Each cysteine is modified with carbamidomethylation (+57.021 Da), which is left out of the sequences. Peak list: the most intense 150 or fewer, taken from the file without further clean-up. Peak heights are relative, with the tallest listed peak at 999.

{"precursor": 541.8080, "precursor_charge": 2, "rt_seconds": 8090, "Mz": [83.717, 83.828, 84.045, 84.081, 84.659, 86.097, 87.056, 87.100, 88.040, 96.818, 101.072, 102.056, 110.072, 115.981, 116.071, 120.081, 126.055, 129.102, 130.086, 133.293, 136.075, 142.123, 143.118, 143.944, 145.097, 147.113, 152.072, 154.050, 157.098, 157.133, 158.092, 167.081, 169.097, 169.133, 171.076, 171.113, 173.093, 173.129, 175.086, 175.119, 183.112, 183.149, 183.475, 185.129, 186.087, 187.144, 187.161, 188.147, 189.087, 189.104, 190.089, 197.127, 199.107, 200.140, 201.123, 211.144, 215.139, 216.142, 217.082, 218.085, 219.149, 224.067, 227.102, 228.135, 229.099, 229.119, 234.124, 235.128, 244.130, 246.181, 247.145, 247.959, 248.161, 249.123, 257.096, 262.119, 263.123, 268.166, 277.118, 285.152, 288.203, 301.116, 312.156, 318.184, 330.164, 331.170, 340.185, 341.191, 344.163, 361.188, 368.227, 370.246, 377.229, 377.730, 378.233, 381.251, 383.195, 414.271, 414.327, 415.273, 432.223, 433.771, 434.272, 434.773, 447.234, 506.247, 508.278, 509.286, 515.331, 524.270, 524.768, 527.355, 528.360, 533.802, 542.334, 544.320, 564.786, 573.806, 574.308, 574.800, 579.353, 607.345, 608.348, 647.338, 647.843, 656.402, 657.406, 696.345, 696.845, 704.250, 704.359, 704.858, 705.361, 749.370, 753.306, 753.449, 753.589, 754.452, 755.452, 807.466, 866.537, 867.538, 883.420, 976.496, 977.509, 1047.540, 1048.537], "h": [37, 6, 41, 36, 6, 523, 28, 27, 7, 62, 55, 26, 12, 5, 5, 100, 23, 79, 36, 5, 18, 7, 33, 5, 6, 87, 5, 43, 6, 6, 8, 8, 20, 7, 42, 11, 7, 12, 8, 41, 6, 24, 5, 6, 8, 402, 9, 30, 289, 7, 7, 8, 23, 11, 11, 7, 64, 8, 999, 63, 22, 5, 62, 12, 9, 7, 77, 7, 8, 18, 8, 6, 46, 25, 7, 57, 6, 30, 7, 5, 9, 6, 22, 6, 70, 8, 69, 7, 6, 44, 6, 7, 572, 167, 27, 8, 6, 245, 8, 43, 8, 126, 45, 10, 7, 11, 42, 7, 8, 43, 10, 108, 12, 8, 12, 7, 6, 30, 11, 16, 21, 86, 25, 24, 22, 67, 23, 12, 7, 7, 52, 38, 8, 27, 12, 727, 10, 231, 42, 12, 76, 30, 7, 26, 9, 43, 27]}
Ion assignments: 147.113 = y1+, 246.181 = y2+, 414.271 = y4+, 527.355 = y5+, 656.402 = y6+, 753.449 = y7+, 377.229 = y7++, 866.537 = y8+, 433.771 = y8++, 217.082 = b2+, 330.164 = b3+, 129.102 = y1-H2O+, 130.086 = y1-NH3+, 368.227 = y7-H2O++, 312.156 = b3-H2O+, 189.087 = a2+, 143.118 = int AV-CO, 169.097 = int PA, 171.113 = int AV, 183.149 = int LP-CO, 199.107 = int PE-CO, 211.144 = int LP, 227.102 = int PE, 268.166 = int PAV, 340.185 = int ELP, 381.251 = int LPAV, 508.278 = int PELPA, 607.345 = int PELPAV, 84.045 = E-H2O immonium, 84.081 = K-NH3 immonium, 86.097 = L/I immonium, 102.056 = E immonium, 87.100 = L/I immonium 13C, 190.089 = a2+ 13C, 218.085 = b2+ 13C, 331.170 = b3+ 13C, 341.191 = int ELP 13C, 377.730 = y7++ 13C, 378.233 = y7++ 13C2, 415.273 = y4+ 13C, 434.272 = y8++ 13C, 434.773 = y8++ 13C2, 509.286 = int PELPA 13C, 528.360 = y5+ 13C, 608.348 = int PELPAV 13C, 657.406 = y6+ 13C, 754.452 = y7+ 13C, 755.452 = y7+ 13C2, 867.538 = y8+ 13C
Sequences that fit:
* SELPELPAVK, very high, 99%
Elemental formula: C49H83N11O16; Calculated mass: 1081.6019 Da; Precursor mass error: -0.4 ppm; Matched intensity: 72%; Backbone bonds with an ion: 7 of 9; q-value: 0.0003; Order not fixed by the main ion series: S1-E2, P7-A8

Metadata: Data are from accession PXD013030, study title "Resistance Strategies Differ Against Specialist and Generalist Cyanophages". Sample details: organism: Synechococcus; treatment: uninfected. Proteolysis: trypsin. Recorded with HCD fragmentation (instrument: Q Exactive).